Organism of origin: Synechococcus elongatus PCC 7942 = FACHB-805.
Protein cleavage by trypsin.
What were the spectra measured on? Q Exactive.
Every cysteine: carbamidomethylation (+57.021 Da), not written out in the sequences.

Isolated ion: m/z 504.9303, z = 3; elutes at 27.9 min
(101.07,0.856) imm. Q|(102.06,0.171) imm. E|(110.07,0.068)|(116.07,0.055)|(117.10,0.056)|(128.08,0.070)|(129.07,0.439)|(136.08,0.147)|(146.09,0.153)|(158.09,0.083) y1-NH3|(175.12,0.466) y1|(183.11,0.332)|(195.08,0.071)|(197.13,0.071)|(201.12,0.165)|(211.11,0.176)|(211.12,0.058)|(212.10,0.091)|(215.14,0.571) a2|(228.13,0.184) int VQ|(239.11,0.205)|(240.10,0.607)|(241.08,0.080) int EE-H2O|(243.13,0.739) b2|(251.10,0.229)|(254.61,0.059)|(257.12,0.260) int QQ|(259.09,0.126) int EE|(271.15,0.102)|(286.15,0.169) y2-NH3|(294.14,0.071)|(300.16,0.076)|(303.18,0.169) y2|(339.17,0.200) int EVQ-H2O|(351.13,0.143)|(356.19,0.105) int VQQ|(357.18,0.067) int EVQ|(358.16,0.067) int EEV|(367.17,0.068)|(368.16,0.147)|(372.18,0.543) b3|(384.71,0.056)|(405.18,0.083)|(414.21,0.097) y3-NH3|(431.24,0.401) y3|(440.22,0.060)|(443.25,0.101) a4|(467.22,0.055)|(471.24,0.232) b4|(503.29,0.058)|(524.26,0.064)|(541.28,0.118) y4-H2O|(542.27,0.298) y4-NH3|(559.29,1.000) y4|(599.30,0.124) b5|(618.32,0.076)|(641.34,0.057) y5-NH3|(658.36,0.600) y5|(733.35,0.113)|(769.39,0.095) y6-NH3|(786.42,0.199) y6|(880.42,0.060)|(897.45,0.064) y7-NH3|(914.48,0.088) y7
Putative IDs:
1) LEEVQQQVQQQR [very strong]
Molecular formula: C62H105N21O23; Mass error: -0.1 ppm; Matched intensity: 66%; Bonds covered: 10 of 11; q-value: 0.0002